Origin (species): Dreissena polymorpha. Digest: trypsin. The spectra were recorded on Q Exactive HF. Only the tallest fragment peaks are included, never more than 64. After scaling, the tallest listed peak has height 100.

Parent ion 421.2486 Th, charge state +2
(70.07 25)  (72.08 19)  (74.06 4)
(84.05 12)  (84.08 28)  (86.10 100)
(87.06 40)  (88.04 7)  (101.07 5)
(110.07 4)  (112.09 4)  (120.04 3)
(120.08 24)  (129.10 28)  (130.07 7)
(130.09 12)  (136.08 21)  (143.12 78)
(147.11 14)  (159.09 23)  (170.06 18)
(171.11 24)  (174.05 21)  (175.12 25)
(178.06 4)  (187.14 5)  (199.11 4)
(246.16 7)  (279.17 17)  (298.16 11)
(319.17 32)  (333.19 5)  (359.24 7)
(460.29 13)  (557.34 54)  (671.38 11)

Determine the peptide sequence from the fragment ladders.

With m/z 421.2486 and charge 2+, the precursor has a neutral mass of 840.483 Da.

The y ions, taken from the C-terminus, build up from water plus a proton (19.018):
y1 175.12: +156.10 = R
y2 246.16: +71.04 = A
y3 359.24: +113.08 = L/I
y4 460.29: +101.05 = T
y5 557.34: +97.05 = P
y6 671.38: +114.04 = N
Delta (MH+ - last y): 170.11 = possibly A + V, or G + L/I (order not shown)

Reading, N- to C-terminus: {170.11}NPTLAR (unresolved stretches are given as masses). Leu and Ile weigh the same, so both are written L.

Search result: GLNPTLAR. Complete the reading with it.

- GL: calculated 170.106, observed 170.11
The whole peptide comes to 840.482 Da, against 840.483 measured.

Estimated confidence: near certain
Assignments: [(70.07, "immonium P"), (74.06, "immonium T"), (86.10, "immonium L/I"), (87.06, "immonium N"), (112.09, "immonium R-NH3"), (143.12, "a2"), (171.11, "b2"), (175.12, "y1"), (199.11, "int PT"), (246.16, "y2"), (279.17, "y5++"), (359.24, "y3"), (460.29, "y4"), (557.34, "y5"), (671.38, "y6")]